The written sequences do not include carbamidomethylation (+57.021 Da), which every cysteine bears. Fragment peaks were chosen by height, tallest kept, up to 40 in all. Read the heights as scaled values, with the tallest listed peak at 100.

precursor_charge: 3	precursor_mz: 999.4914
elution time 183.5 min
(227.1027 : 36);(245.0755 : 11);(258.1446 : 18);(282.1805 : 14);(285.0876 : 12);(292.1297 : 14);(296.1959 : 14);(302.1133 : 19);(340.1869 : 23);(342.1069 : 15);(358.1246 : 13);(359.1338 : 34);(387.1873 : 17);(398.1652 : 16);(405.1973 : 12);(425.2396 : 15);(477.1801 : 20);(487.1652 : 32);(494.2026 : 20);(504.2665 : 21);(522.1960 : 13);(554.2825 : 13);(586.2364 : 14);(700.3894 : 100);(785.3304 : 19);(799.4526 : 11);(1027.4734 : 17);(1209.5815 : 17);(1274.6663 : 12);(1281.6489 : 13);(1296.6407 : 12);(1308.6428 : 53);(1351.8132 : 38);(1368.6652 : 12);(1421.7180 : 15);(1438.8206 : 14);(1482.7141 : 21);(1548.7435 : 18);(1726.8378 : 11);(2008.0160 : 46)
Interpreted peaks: {"y(3)": 405.20, "y(4)": 504.27, "y(6)": 700.39, "y(7)": 799.45, "y(11)": 1281.65, "y(12)": 1368.67, "y(13)": 1482.71, "y(15)": 1726.84, "y(18)": 2008.02, "b(2)": 302.11, "b(3)": 359.13, "b(4)": 522.20, "b(23)++": 1296.64, "y(2)-H2O": 258.14, "y(3)-H2O": 387.19, "a(4)": 494.20, "int(PE)": 227.10, "int(LPA)": 282.18, "int(YQ)": 292.13, "int(VVP)": 296.20, "int(PEL)": 340.19, "int(PVVE)": 425.24, "int(PVVEE)": 554.28}
Rank 1: WDGYQPELPAIMLNSHMDVVPVVEEK
Conf.: 90%
Molecular formula: C135H206N32O41S2
Error: +2.1 ppm
Share of listed intensity explained: 60%
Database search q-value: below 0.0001
Measured neutral mass: 2995.452 Da

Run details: The sample was prepared from Schistosoma mansoni. The digestion used trypsin.